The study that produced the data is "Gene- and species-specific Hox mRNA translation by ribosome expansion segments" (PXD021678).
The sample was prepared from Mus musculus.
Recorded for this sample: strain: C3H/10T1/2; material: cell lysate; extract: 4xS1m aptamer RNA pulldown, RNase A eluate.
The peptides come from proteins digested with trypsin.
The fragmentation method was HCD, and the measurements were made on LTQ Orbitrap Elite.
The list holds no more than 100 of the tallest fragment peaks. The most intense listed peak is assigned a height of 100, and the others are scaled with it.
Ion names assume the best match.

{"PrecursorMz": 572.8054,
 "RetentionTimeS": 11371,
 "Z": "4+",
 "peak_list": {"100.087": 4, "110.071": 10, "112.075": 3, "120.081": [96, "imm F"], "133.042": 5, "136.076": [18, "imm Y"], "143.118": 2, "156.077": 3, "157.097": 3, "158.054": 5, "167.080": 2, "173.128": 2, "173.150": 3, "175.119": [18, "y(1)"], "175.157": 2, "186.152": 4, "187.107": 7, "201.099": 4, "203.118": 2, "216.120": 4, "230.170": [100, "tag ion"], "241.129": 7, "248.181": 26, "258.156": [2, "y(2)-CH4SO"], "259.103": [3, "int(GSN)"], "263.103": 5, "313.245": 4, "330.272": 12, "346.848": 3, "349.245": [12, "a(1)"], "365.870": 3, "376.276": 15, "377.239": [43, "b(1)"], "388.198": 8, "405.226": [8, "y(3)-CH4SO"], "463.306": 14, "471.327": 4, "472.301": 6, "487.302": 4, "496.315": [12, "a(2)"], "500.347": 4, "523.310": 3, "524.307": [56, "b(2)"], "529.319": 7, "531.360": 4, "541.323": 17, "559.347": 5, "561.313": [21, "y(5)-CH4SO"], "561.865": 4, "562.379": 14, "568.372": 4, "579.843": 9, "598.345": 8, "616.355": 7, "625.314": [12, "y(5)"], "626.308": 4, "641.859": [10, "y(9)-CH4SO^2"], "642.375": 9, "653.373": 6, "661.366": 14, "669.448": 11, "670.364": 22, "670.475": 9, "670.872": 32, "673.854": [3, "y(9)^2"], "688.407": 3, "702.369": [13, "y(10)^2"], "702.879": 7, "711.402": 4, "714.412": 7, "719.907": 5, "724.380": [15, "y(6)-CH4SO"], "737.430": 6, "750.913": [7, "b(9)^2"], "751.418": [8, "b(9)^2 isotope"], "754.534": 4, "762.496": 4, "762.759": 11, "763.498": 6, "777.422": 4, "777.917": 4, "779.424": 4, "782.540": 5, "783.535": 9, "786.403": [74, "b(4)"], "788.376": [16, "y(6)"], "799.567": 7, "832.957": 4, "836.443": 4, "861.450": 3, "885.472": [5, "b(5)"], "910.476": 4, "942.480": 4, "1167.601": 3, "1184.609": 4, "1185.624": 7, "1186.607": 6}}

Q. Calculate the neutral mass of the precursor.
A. Take the m/z, subtract 1.00728, multiply what remains by 4, and you get 2287.192 Da.

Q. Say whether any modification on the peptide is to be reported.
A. Yes; a TMT 6/10/11-plex tag on the N-terminus, a TMT 6/10/11-plex tag on K9 and oxidation on M14.

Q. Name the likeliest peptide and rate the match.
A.
1. [TMT6plex]-FFFDVGSNK[TMT6plex]YGVFM[Oxidation]R - firm, 99%

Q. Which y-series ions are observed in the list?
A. y1, y5, y6, y9 and y10.